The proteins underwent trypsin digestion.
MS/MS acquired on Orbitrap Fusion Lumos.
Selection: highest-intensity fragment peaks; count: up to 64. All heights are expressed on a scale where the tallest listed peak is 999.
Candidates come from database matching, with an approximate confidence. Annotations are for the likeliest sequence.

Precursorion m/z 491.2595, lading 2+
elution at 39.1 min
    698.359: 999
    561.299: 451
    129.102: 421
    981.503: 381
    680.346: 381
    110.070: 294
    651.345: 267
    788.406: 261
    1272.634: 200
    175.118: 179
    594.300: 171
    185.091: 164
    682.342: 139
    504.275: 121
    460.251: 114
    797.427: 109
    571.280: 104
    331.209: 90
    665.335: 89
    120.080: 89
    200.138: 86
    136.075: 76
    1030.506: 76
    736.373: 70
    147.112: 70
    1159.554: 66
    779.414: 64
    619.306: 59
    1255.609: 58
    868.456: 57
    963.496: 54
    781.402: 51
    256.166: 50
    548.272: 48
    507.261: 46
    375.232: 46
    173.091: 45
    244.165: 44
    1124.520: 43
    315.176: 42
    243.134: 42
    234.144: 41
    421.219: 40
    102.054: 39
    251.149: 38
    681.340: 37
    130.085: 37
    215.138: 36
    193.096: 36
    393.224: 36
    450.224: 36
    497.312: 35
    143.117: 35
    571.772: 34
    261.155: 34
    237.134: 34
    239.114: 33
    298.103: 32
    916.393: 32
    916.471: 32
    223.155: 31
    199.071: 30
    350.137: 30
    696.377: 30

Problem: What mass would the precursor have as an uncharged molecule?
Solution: 980.504 Da, which is the difference m/z − 1.00728 multiplied by 2.

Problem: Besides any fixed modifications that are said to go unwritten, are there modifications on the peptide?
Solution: Yes, namely acetylation on the N-terminus.

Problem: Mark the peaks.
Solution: 175.12 is y1 +R | 331.21 is y3 +VG | 460.25 is y4 +E | 561.30 is y5 +T | 698.36 is y6 +H | 797.43 is y7 +V | 868.46 is y8 +A | 185.09 is b2 +(ac)-AA | 421.22 is b4 +VH | 680.35 is y6-H2O | 779.41 is y7-H2O | 256.17 is a3 | 393.22 is a4 | 237.13 is VH internal | 239.11 is HT internal | 102.05 is imm E | 110.07 is imm H

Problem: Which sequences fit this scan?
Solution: (ac)-AAVHTEVGR (0.99)

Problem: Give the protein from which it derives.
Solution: Protein kinase domain-containing protein (g.11557, A0A1B6ERU0, Cuerna arida), residues 2 to 10.

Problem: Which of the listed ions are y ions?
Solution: y1, y3, y4, y5, y6, y7 and y8.

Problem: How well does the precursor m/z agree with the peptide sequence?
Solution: The theoretical value, m/z 491.2592, yields a relative error of +0.5 ppm.

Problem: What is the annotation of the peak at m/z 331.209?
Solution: Ion: y3. m/z: 331.209. Corresponds to the last 3 residues (VGR), charge 1+.